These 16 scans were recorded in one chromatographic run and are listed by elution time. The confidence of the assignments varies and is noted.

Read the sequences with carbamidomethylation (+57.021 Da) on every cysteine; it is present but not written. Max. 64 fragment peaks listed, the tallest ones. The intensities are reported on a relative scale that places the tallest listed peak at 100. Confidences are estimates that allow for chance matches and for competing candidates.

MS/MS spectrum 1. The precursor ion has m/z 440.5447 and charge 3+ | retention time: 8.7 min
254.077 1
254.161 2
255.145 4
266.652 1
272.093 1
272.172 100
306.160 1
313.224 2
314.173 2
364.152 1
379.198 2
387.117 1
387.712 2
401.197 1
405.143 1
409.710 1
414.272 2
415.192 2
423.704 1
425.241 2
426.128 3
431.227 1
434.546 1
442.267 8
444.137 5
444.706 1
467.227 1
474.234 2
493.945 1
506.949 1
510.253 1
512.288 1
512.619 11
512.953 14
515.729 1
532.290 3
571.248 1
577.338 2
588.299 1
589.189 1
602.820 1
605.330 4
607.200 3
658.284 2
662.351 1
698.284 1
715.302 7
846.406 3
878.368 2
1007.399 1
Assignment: DVEGWAGLWMR
Posterior probability: 0.35
Could also be: another sequence or form (0.65)
Peak annotations: y2 (306.160), y4 (605.330), y5 (662.351), b6 (658.284), b7 (715.302), y4-NH3 (588.299), p-H2O³⁺ (434.546)

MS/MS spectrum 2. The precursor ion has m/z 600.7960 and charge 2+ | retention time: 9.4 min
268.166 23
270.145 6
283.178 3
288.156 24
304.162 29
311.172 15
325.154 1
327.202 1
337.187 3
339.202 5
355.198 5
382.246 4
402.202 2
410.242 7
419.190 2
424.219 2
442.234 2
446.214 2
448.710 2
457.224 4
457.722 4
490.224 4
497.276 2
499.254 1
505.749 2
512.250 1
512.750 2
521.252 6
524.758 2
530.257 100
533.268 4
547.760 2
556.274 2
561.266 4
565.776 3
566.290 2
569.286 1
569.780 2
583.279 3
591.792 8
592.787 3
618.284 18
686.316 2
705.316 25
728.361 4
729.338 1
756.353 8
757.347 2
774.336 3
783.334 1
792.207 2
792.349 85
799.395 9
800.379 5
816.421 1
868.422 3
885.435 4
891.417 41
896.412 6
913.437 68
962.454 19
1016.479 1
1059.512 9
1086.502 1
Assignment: unknown

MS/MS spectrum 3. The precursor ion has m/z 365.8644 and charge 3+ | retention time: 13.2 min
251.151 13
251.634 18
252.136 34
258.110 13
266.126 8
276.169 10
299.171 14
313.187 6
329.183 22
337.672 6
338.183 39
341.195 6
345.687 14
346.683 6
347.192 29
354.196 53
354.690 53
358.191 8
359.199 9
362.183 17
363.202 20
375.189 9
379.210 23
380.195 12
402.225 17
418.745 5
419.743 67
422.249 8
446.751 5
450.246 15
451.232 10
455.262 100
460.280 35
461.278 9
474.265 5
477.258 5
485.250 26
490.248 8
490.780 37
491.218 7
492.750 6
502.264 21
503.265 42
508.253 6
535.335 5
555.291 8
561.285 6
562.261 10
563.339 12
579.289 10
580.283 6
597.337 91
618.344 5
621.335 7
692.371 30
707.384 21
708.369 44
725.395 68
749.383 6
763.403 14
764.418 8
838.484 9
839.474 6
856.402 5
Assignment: no peptide assigned

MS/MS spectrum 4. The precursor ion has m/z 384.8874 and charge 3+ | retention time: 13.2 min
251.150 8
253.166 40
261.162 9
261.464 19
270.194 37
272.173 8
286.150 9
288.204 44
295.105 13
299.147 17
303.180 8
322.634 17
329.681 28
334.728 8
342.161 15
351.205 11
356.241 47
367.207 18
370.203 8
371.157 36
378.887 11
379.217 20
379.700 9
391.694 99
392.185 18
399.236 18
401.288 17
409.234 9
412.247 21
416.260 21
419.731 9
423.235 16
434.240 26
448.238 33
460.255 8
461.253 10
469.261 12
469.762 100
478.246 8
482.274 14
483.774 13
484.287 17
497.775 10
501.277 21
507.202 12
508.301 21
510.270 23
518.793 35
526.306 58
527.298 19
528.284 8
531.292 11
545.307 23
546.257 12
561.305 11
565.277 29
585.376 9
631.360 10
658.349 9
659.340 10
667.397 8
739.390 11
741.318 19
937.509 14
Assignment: TLDREHLLR
Posterior probability: 0.95
Could also be: none
Precursor mass error: -0.6 ppm
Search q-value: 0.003
Peak annotations: y2 (288.204), y3 (401.288), y5 (667.397), y6²⁺ (412.247), y7²⁺ (469.762), y8²⁺ (526.306), y8³⁺ (351.205), y2-H2O (270.194), y4-NH3²⁺ (261.162), y7-NH3²⁺ (461.253), p-H2O³⁺ (378.887), p-NH3³⁺ (379.217)

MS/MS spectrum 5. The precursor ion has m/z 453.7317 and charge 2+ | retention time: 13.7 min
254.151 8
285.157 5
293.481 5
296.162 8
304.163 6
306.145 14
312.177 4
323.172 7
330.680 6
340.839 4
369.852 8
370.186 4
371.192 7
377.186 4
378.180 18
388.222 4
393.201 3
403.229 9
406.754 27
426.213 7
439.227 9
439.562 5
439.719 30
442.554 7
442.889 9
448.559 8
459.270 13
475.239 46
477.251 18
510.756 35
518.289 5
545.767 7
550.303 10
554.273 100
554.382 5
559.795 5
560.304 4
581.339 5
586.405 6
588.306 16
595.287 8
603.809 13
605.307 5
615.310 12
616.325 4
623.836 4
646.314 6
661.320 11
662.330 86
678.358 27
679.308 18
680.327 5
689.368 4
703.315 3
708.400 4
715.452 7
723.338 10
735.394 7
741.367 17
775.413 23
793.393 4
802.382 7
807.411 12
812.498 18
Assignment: MLGQVCAK
Posterior probability: 0.90
Could also be: none
Precursor mass error: +2.8 ppm
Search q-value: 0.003
Peak annotations: y3 (378.180), y4 (477.251), y5 (605.307), y6 (662.330), y7 (775.413)

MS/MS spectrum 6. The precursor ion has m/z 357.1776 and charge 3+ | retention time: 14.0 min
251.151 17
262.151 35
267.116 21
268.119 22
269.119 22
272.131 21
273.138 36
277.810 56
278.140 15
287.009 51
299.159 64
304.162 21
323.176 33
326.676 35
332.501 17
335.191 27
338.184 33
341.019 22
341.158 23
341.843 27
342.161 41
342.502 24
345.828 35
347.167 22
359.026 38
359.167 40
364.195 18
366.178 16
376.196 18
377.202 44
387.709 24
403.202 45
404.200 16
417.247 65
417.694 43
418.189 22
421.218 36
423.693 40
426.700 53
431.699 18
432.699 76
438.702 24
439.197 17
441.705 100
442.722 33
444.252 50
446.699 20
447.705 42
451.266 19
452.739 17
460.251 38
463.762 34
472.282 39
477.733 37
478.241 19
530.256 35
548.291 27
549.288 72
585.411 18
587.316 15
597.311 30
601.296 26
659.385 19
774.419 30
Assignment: NAMGVHLDGR
Posterior probability: 0.85
Could also be: another sequence or form (0.15)
Precursor mass error: -2.3 ppm
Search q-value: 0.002
Peak annotations: y3 (347.167), y4 (460.251), y5 (597.311), y5²⁺ (299.159), y7²⁺ (377.202), y8²⁺ (442.722), y9²⁺ (478.241), b9-H2O²⁺ (439.197)

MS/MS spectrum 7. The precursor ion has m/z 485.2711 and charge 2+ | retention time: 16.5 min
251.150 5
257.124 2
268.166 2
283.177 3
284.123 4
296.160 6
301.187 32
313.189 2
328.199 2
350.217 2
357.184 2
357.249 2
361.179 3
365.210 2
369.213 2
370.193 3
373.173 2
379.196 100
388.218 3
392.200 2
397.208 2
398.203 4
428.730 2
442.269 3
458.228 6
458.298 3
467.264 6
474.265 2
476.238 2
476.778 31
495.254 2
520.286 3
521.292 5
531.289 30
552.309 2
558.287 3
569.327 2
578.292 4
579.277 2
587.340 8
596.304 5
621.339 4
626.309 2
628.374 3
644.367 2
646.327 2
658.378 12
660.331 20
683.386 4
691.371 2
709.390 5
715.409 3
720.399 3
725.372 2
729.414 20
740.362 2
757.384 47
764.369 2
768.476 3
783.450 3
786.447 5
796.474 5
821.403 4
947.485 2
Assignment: LVPEGIEGR
Posterior probability: 0.95
Could also be: none
Precursor mass error: -1.5 ppm
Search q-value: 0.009
Peak annotations: y3 (361.179), y4 (474.265), y5 (531.289), y6 (660.331), y7 (757.384), y7²⁺ (379.196), y8²⁺ (428.730), y7-NH3 (740.362), y7-H2O²⁺ (370.193), b7-H2O (720.399), int PEG (284.123), int PEGI (397.208)

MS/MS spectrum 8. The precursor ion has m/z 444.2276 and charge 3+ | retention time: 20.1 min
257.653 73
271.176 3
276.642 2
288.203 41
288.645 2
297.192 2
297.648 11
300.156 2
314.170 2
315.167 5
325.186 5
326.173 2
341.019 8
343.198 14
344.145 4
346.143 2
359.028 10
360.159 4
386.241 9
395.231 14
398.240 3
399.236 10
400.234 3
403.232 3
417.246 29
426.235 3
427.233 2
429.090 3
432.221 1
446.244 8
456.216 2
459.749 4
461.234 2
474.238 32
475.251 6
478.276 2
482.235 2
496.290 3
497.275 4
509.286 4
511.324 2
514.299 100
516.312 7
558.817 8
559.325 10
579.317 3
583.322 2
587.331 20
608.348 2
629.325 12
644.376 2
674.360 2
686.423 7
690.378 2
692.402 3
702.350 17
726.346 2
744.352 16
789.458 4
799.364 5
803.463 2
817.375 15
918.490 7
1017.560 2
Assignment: unknown

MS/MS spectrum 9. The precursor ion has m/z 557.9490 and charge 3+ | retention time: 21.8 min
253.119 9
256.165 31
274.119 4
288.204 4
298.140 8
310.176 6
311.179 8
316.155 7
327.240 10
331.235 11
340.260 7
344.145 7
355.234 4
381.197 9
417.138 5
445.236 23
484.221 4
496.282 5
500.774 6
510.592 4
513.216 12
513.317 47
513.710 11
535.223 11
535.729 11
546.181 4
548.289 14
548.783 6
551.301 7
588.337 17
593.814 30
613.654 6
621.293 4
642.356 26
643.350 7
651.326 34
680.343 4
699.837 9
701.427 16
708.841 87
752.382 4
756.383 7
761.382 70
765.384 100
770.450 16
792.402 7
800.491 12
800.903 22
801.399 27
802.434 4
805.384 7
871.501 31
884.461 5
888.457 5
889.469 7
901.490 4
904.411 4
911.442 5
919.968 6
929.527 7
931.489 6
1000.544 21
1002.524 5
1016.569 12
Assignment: unknown

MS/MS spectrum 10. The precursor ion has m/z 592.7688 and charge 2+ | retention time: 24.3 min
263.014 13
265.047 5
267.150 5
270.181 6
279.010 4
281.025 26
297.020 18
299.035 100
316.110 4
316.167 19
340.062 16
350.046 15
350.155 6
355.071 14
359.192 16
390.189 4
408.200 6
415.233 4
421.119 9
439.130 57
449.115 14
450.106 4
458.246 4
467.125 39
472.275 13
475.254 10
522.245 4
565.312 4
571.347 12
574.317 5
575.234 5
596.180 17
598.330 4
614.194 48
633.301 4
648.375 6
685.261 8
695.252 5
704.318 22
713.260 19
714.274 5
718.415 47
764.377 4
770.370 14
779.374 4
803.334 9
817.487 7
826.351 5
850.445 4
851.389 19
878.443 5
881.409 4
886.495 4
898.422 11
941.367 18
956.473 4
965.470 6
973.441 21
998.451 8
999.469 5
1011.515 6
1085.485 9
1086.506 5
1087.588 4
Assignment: no peptide assigned

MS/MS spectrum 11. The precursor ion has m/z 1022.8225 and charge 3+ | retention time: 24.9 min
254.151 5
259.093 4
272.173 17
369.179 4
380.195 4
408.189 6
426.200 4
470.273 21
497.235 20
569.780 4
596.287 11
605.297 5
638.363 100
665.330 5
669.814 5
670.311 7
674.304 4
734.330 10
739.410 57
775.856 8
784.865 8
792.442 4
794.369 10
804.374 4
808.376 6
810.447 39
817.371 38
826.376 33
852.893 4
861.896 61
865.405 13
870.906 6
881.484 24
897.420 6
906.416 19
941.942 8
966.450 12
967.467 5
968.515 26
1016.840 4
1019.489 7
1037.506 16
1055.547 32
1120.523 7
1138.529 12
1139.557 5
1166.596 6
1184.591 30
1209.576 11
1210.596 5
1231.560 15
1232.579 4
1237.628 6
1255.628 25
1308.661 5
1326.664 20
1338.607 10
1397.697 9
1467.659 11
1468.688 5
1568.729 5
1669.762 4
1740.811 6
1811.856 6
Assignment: unknown

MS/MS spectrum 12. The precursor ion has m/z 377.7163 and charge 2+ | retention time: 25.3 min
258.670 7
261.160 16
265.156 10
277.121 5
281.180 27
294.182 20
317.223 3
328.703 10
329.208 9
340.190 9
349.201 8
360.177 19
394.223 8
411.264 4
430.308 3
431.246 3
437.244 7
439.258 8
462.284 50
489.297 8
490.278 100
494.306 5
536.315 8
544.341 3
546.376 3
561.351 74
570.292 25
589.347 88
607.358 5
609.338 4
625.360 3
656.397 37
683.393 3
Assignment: not identified

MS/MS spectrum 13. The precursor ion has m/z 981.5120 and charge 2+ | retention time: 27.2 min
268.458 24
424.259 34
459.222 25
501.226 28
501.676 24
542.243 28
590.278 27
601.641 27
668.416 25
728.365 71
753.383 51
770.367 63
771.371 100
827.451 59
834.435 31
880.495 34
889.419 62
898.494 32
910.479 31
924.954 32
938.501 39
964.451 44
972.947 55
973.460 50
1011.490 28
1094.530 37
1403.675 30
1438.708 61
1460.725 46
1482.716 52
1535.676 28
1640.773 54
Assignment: no confident match

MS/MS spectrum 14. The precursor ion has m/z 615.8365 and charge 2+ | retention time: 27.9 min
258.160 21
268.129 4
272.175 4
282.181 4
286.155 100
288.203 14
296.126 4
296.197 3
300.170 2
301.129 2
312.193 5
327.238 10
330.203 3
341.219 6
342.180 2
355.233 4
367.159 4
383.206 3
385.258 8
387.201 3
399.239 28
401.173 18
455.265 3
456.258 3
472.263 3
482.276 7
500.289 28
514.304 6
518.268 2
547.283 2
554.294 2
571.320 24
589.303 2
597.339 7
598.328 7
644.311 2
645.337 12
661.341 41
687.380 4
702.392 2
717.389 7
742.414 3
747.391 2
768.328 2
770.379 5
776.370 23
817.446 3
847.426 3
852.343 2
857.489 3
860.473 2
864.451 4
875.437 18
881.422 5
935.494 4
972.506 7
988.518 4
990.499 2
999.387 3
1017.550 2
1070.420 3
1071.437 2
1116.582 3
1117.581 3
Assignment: unknown

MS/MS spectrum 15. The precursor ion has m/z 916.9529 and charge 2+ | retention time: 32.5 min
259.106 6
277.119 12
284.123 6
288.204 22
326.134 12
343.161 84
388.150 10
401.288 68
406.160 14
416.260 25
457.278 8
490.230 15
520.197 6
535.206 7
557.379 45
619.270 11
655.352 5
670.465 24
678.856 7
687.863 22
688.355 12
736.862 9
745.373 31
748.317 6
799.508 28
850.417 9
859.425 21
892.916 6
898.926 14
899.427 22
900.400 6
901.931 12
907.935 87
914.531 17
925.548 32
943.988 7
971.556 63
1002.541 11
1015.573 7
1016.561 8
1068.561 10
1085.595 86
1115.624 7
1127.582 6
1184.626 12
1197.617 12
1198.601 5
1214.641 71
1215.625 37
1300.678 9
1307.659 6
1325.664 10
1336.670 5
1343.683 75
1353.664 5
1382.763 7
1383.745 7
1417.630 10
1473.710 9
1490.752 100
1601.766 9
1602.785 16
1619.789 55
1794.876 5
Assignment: no confident match

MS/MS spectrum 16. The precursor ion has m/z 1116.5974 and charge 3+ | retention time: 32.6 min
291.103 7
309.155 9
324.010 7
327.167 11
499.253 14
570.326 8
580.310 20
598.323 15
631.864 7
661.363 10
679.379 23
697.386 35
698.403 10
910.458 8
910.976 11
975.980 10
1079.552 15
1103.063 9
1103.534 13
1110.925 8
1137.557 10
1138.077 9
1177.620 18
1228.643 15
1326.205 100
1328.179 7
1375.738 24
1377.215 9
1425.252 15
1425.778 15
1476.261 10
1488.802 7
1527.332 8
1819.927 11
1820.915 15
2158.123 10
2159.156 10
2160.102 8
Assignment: APQTTVVPVTPVPVAAPAGHFTIIYGTQTGNSR
Posterior probability: 0.60
Could also be: another sequence or form (0.40)
Peak annotations: y17 (1819.927), y17²⁺ (910.458), y21 (2158.123), y21²⁺ (1079.552), y23²⁺ (1177.620), y26²⁺ (1326.205), y27²⁺ (1375.738), y28²⁺ (1425.252), b5 (499.253), b6 (598.323), b7 (697.386), b6-H2O (580.310), b7-H2O (679.379), a6 (570.326), p-NH3³⁺ (1110.925), int PQT-H2O (309.155), int PQT (327.167), y17 iso1 (1820.915)

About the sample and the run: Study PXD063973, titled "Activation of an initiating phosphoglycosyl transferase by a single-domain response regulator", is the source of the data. The origin of the sample is Myxococcus xanthus DK 1622. The study asks how the phosphorylated single-domain response regulator EpsW activates exopolysaccharide biosynthesis in Myxococcus xanthus. It compares whole-cell proteomes of an epsW deletion mutant and wild type, and uses MiniTurbo proximity labelling (mTurbo-EpsW versus an sfGFP-mTurbo control) in wild type, difE and difD difG mutant backgrounds to find EpsW interaction partners. Experimental condition: strain: DK1622 background; material: cells. Peptides were generated by digestion with trypsin. The mass spectrometer used was Orbitrap Exploris 480, with HCD as the fragmentation method.